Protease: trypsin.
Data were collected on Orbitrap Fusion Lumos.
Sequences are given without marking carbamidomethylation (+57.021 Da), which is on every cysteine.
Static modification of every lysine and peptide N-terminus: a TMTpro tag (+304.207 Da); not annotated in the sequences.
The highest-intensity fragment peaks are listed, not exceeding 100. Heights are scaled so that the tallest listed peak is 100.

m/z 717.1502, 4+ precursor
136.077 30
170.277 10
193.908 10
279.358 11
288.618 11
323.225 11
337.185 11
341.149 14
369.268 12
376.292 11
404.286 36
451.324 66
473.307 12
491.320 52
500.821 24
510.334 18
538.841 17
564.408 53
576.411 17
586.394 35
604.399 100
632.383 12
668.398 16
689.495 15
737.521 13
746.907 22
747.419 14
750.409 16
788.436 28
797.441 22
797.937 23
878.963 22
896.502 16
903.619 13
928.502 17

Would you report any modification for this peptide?
Nope.

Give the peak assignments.
y1 at 451.324, y2 at 564.408, b1 at 737.521, b1^2+ at 369.268, b4^2+ at 510.334, b5^2+ at 538.841, b8^2+ at 746.907, b9^2+ at 797.441, b10^2+ at 878.963, b11^2+ at 928.502, b9-H2O^2+ at 788.436, imm(Y) at 136.077, b9^2+ 13C at 797.937

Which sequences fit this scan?
  KPGQGWDDTYVLSDMLK [secure]

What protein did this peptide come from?
eEF1A lysine and N-terminal methyltransferase (Mettl13, Q91YR5), residues 677 to 693.

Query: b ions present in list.
b1, b4, b5, b8, b9, b10 and b11.

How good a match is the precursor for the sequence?
Referenced to the computed m/z of 717.1464, the error is +5.3 ppm.